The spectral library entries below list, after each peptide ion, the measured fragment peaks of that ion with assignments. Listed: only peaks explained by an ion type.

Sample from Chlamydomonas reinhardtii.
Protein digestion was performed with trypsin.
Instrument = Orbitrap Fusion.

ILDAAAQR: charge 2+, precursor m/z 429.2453
158.092; 3 <y1-NH3>
175.119; 10 <y1>
199.180; 40 <a2>
200.103; 3 <int AQ>
227.175; 9 <b2>
258.108; 4 <int DAA>
285.165; 2 <y2-H2O>
286.150; 5 <y2-NH3>
303.177; 2 <y2>
342.202; 5 <b3>
357.187; 3 <y3-NH3>
374.214; 8 <y3>
445.251; 11 <y4>
516.288; 28 <y5>
613.304; 3 <y6-H2O>
614.292; 2 <y6-NH3>
631.315; 100 <y6>
744.400; 27 <y7>
Posterior probability: 0.99

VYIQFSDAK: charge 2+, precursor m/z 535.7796
84.045; 2 <Q-NH3 immonium>
84.081; 3 <K-NH3 immonium>
86.097; 40 <L/I immonium>
101.071; 5 <Q immonium>
120.081; 4 <F immonium>
129.102; 12 <y1-H2O>
130.086; 5 <y1-NH3>
136.075; 99 <Y immonium>
147.112; 9 <y1>
200.139; 1 <y2-H2O>
201.123; 3 <y2-NH3>
218.149; 28 <y2>
235.143; 100 <a2>
242.149; 17 <int IQ>
248.139; 1 <int QF-CO>
249.159; 15 <int YI-CO>
263.138; 52 <b2>
274.102; 1 <int SDA>
276.133; 2 <int QF>
277.154; 4 <int YI>
333.176; 9 <y3>
339.167; 1 <y6-H2O 2+>
350.132; 5 <int FSD>
376.224; 2 <b3>
389.218; 2 <int IQF>
402.200; 2 <y4-H2O>
405.213; 4 <int YIQ>
420.207; 17 <y4>
421.171; 4 <int FSDA>
478.189; 4 <int QFSD>
567.276; 42 <y5>
677.324; 12 <y6-H2O>
678.309; 25 <y6-NH3>
695.333; 26 <y6>
790.405; 2 <y7-H2O>
808.417; 55 <y7>
971.477; 15 <y8>
Posterior probability: 0.99

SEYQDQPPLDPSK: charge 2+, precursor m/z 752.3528
129.102; 30 <y1-H2O>
130.086; 11 <y1-NH3>
136.075; 71 <Y immonium>
147.113; 13 <y1>
189.087; 18 <a2>
217.081; 41 <b2>
292.129; 46 <int YQ>
331.197; 100 <y3>
380.147; 11 <b3>
407.158; 30 <int YQD>
423.224; 97 <int PPLD>
446.225; 9 <y4>
623.228; 11 <b5>
656.358; 41 <y6>
996.486; 36 <y9>
1107.516; 13 <y10-NH3>
Posterior probability: 0.99

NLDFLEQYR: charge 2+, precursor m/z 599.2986
120.081; 5 <F immonium>
136.075; 4 <Y immonium>
175.119; 4 <y1>
200.139; 81 <a2>
211.107; 9 <b2-NH3>
228.134; 33 <b2>
258.108; 4 <int EQ>
326.134; 5 <b3-NH3>
338.182; 7 <y2>
343.161; 12 <b3>
376.187; 7 <int LDF>
466.241; 16 <y3>
490.231; 4 <b4>
578.255; 4 <y4-NH3>
595.283; 30 <y4>
708.367; 39 <y5>
855.435; 41 <y6>
970.463; 100 <y7>
1083.543; 4 <y8>
Posterior probability: 0.99